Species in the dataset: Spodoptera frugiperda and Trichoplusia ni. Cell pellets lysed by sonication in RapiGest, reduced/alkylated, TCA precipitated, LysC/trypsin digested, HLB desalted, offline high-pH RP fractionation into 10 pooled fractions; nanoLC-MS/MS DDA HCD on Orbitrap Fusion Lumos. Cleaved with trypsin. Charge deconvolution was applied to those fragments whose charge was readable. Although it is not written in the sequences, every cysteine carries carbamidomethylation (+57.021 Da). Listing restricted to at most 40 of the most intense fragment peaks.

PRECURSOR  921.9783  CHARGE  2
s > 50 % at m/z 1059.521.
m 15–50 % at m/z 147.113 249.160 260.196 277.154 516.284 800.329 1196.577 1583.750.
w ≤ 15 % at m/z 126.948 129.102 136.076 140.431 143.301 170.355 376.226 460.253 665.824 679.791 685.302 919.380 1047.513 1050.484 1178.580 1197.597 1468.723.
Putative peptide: IYVASIHPELTEDDIK
Estimated probability: 90%
PTMs: none
Chemical formula: C83H131N19O28
Calculated monoisotopic mass: 1841.9411 Da
Precursor mass error: +0.5 ppm
Intensity explained: 80%
Backbone bonds with an ion: 7 of 15
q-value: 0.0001
Measured neutral mass: 1841.942 Da
Assignments: 1059.521 is y9; 277.154 is b2; 249.160 is a2; 1196.577 is y10; 147.113 is y1; 1583.750 is b14; 260.196 is y2; 516.284 is b5-H2O; 136.076 is immonium Y; 1468.723 is b13; 376.226 is b3; 129.102 is y1-H2O; 1178.580 is y10-H2O; 685.302 is internal-PELTED